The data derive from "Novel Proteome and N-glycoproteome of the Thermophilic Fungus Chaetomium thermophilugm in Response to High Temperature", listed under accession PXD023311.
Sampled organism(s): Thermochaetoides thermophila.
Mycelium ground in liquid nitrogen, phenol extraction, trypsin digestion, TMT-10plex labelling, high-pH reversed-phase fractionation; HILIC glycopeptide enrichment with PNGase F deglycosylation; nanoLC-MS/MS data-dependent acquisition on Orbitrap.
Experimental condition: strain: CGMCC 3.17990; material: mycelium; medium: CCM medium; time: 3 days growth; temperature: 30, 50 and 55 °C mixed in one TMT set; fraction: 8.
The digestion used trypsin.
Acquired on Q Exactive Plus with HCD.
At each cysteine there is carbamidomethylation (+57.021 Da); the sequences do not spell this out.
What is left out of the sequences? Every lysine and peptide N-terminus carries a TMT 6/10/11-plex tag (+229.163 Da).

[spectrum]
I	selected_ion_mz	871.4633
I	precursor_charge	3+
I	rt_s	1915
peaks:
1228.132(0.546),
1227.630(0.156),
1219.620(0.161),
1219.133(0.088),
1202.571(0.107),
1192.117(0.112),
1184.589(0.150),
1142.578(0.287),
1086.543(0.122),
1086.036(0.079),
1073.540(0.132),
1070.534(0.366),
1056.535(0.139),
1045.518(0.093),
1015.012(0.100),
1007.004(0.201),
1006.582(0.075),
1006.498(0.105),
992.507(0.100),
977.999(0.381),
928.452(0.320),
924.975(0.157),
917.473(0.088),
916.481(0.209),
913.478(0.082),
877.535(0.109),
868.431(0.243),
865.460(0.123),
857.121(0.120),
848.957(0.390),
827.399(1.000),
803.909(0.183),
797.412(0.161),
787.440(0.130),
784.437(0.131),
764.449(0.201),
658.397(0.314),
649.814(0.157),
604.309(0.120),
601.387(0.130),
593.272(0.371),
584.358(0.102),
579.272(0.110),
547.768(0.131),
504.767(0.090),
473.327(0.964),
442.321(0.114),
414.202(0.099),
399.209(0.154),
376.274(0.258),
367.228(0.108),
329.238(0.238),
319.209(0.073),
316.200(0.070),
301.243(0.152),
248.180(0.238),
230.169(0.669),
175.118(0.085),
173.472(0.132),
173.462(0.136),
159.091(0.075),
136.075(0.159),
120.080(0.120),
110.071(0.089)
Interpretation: VLTDEEERYLEELYQPK [99%]
Chemical formula: C112[13C]8H188N24[15N]2O38; Precursor error: -4.1 ppm; Source protein: Putative aryl-alcohol protein (CTHT_0046570, G0S9N9)
Fragment ions:
- immonium Y, 136.075
- whole tag, 230.169
- a1, 301.243
- b1, 329.238
- y1, 376.274
- b2, 442.321
- y2, 473.327
- y3-NH3, 584.358
- y3, 601.387
- b4, 658.397
- y4, 764.449
- y10²⁺, 784.437
- b5, 787.440
- b11²⁺, 803.909
- y11²⁺, 848.957
- prec-H2O³⁺, 865.460
- b12²⁺, 868.431
- y5, 877.535
- y12²⁺, 913.478
- b6, 916.481
- b13²⁺, 924.975
- y13²⁺, 977.999
- b14²⁺, 1006.498
- y6, 1006.582
- b14²⁺ 13C, 1007.004
- b7, 1045.518
- b15²⁺, 1070.534
- y15²⁺, 1086.036
- y15²⁺ 13C, 1086.543
- y16²⁺, 1142.578
- b8-NH3, 1184.589